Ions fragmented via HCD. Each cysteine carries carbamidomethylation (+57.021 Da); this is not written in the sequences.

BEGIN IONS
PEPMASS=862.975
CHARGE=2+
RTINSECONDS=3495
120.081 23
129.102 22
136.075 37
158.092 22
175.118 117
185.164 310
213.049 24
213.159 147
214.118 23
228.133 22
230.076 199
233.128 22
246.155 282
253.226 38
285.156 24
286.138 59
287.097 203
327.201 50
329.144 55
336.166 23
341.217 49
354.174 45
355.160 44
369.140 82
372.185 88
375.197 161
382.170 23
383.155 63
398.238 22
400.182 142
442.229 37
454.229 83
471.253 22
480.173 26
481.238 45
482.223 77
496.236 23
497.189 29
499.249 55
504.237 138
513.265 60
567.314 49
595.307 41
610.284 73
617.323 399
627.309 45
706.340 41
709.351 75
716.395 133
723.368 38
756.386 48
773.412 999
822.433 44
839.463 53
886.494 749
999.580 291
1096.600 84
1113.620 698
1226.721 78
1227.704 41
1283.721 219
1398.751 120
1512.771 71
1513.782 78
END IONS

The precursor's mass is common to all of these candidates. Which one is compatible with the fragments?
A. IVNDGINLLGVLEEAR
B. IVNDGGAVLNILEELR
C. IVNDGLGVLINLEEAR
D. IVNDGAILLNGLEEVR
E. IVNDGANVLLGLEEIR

The answer is A.

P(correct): 0.99
Fragment ions: 175.118: y1 +R, 246.155: y2 +A, 375.197: y3 +E, 504.237: y4 +E, 617.323: y5 +L, 716.395: y6 +V, 773.412: y7 +G, 886.494: y8 +L, 999.580: y9 +L, 1113.620: y10 +N, 1283.721: y12 +GI, 1398.751: y13 +D, 213.159: b2 +IV, 327.201: b3 +N, 442.229: b4 +D, 499.249: b5 +G, 839.463: b8 +INL, 158.092: y1-NH3, 756.386: y7-NH3, 1096.600: y10-NH3, 481.238: b5-H2O, 482.223: b5-NH3, 595.307: b6-NH3, 709.351: b7-NH3, 822.433: b8-NH3, 185.164: a2, 471.253: a5, 214.118: internal VN, 228.133: internal IN, 230.076: internal ND, 285.156: internal GIN, 286.138: internal DGI, 287.097: internal NDG, 329.144: internal VND, 341.217: internal INL, 398.238: internal GINL, 400.182: internal NDGI